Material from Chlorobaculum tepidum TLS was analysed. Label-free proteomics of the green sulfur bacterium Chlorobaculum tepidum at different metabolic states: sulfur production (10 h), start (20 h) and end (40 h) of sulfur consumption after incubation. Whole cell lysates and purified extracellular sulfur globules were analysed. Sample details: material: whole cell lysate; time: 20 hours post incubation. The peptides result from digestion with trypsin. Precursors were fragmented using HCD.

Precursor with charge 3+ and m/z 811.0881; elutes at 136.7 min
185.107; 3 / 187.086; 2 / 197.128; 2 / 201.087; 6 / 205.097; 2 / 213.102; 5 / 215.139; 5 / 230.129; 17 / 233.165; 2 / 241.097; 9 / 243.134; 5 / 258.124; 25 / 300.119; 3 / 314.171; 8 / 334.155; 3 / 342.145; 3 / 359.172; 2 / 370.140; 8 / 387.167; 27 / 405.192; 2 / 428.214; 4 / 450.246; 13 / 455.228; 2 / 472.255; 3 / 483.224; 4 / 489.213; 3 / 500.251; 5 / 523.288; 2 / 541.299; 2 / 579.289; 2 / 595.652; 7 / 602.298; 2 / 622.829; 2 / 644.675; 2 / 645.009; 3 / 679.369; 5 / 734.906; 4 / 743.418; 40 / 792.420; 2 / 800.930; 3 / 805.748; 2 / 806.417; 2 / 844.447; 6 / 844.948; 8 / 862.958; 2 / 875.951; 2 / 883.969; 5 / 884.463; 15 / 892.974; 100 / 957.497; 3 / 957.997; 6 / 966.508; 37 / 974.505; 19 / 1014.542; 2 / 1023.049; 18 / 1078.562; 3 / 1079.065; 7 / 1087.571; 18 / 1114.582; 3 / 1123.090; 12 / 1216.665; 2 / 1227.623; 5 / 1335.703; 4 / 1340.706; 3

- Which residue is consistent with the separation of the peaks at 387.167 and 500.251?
  Observed difference: 113.084. Matching residue: leucine or isoleucine (L/I). Residue mass: 113.084.

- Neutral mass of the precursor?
  2430.242 Da, the result of (m/z minus 1.00728) times 3.

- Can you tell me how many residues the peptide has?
  21 residues.

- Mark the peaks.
  450.246 -> y4, 579.289 -> y5 +E, 806.417 -> y7 +QV, 974.505 -> y9 +PA, 622.829 -> y11^2 +NR, 679.369 -> y12^2 +L, 743.418 -> y13^2 +K, 800.930 -> y14^2 +D, 844.447 -> y15^2 +S, 892.974 -> y16^2 +P, 966.508 -> y17^2 +F, 1023.049 -> y18^2 +L, 1087.571 -> y19^2 +E, 1123.090 -> y20^2 +A, 258.124 -> b2 +WA, 387.167 -> b3 +E, 500.251 -> b4 +L, 1227.623 -> y11-NH3, 1340.706 -> y12-NH3, 734.906 -> y13-NH3^2, 792.420 -> y14-NH3^2, 883.969 -> y16-H2O^2, 884.463 -> y16-NH3^2, 957.997 -> y17-NH3^2, 1014.542 -> y18-NH3^2, 1078.562 -> y19-H2O^2, 1079.065 -> y19-NH3^2, 1114.582 -> y20-NH3^2, 230.129 -> a2, 359.172 -> a3, 472.255 -> a4, 201.087 -> int AE, 205.097 -> int GF, 215.139 -> int EL-CO, 243.134 -> int EL, 300.119 -> int PSD, 314.171 -> int AEL, 428.214 -> int PSDK, 541.299 -> int PSDKL, 844.948 -> y15^2 isotope

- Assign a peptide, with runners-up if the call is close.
  WAELFPSDKLNRPAQVEAGFR
ID confidence: very strong
Lower-ranked matches: none found

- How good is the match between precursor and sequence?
  Theoretical m/z 811.0888; mass error -0.8 ppm.

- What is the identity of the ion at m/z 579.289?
  At m/z 579.289: y5, corresponding to the last 5 residues (EAGFR), charge 1+.

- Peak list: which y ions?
  y4, y5, y7, y9, y11, y12, y13, y14, y15, y16, y17, y18, y19 and y20.